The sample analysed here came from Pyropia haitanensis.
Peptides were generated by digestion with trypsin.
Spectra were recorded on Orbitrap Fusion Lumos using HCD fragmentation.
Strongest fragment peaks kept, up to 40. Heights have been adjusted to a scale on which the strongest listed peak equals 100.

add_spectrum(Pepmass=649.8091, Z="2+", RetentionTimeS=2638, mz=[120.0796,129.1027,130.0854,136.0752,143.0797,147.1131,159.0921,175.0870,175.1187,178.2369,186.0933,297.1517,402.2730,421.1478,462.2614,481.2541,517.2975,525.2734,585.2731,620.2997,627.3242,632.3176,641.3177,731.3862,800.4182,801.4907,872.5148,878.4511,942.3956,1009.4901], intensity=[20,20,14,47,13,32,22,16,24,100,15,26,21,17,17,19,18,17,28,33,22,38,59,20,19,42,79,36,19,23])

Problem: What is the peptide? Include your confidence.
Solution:
- WSM[+15.9949]FVDDGVVK - 0.95

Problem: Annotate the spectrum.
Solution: 120.08 is immonium F | 129.10 is y1-H2O | 130.09 is y1-NH3 | 147.11 is y1 | 159.09 is immonium W | 402.27 is y4 | 421.15 is b3 | 517.30 is y5 | 632.32 is y6 | 731.39 is y7 | 878.45 is y8

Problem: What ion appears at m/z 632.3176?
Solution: mz=632.3176; ion=y6; description=the last 6 residues (DDGVVK), charge 1+